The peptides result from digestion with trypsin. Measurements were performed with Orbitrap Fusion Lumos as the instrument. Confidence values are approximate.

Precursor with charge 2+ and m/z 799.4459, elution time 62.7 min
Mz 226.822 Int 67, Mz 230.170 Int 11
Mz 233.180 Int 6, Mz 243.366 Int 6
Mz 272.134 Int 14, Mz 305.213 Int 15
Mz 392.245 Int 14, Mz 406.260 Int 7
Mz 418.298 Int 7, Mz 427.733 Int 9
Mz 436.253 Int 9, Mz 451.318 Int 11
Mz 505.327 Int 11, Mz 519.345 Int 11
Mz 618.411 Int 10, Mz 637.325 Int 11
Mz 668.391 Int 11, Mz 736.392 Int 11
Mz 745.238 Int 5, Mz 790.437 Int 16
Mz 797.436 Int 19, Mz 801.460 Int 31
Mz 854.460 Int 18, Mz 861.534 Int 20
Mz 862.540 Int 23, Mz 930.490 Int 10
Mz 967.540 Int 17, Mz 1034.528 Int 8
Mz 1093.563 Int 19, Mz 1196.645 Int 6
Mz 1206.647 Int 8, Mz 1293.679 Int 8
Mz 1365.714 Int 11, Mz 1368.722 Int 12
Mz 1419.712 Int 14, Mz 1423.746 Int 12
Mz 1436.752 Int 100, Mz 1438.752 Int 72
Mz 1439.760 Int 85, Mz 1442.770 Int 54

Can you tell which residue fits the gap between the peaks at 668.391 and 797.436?
The separation is 129.045, consistent with glutamate (E) at residue mass 129.043.

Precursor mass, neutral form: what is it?
First m/z − 1.00728, then × 2: 1596.877 Da.

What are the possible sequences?
[+304.2071]-SIYEGIQTINR [99%]

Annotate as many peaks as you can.
y7 at 801.46, b4 at 797.44, y9 at 1093.56, b5 at 854.46, b6 at 967.54, precursor-H2O(2+) at 790.44, cleaved tag at 305.21, y2-NH3 at 272.13, b1 at 392.25, b3 at 668.39, b2 at 505.33, y8 at 930.49, y10 at 1206.65, b8 at 1196.65

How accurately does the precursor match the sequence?
The m/z calculates to 799.4471, so the error is -1.5 ppm.

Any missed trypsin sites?
Count: 0.

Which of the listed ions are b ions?
b1, b2, b3, b4, b5, b6 and b8.

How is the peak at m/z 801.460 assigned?
m/z: 801.460 | Ion: y7 | Description: the last 7 residues (GIQTINR), charge 1+